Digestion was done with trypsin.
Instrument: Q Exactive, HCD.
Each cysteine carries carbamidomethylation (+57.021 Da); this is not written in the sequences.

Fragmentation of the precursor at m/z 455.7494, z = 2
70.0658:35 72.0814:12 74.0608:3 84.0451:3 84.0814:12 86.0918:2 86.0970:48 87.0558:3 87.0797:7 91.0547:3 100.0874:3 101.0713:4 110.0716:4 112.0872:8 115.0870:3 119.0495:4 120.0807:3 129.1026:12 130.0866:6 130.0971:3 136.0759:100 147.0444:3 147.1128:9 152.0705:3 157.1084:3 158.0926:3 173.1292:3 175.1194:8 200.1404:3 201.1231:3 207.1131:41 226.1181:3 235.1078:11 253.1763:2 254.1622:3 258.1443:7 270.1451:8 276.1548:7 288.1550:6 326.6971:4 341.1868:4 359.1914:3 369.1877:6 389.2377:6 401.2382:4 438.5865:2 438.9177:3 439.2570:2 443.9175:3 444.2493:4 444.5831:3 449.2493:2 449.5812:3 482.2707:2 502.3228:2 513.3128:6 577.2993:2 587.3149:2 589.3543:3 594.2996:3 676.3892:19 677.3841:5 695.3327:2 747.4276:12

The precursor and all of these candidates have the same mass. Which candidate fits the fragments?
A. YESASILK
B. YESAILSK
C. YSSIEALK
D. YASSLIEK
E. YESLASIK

D, namely YASSLIEK. How many b and y ions does each candidate match? 2 for A, 2 for B, 2 for C, 8 for D and 2 for E.

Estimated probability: 0.99
Peaks accounted for:
y1 147.1128
y2 276.1548
y3 389.2377
y4 502.3228
y5 589.3543
y6 676.3892
y7 747.4276
b2 235.1078
y1-H2O 129.1026
y1-NH3 130.0866
y2-H2O 258.1443
a2 207.1131
internal SL-CO 173.1292
internal SL 201.1231
internal SSL-H2O 270.1451
internal SSL 288.1550
internal ASSL 359.1914
internal SSLI 401.2382
imm(E-H2O) 84.0451
imm(K-NH3) 84.0814
imm(L/I) 86.0970
imm(Y) 136.0759